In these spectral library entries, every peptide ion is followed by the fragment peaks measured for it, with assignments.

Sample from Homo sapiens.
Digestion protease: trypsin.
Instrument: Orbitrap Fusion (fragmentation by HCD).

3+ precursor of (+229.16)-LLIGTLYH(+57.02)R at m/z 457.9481
120.080 18
136.075 53 Imm-Y
158.092 7 y1-17
167.092 38
173.128 7
173.148 4
175.119 30 y1
183.112 4
184.097 7
185.103 8 y2^2
187.144 6
189.085 4
195.087 5
199.070 10
201.123 5
217.080 5
226.270 16
230.169 43 intact tag
242.150 6
246.154 14
247.130 6
248.181 8
266.149 4
266.635 12 y3^2
285.145 5
309.166 10
315.258 17 a1
323.174 6 y4^2
330.155 6 int YH(+57.02)-28
334.159 4
343.253 74 b1
345.196 18
351.190 5 y2-18
352.170 11 y2-17
358.150 20 int YH(+57.02)
369.198 29 y2
376.273 25
402.212 4 y6^2
416.270 5
428.341 10 a2
430.297 7
444.263 14
447.311 8
456.337 100 b2
471.230 5 int LYH(+57.02)
515.234 9 y3-17
529.352 5
532.261 56 y3
541.424 5 a3
544.289 5
557.348 24
569.420 21 b3
586.374 18
626.441 30 b4
628.318 5 y4-17
645.344 23 y4
683.462 7
699.496 7 a5
703.354 4
709.479 9 b5-18
727.488 17 b5
746.384 4 y5
785.397 6 y6-18
803.421 17
Confidence: strong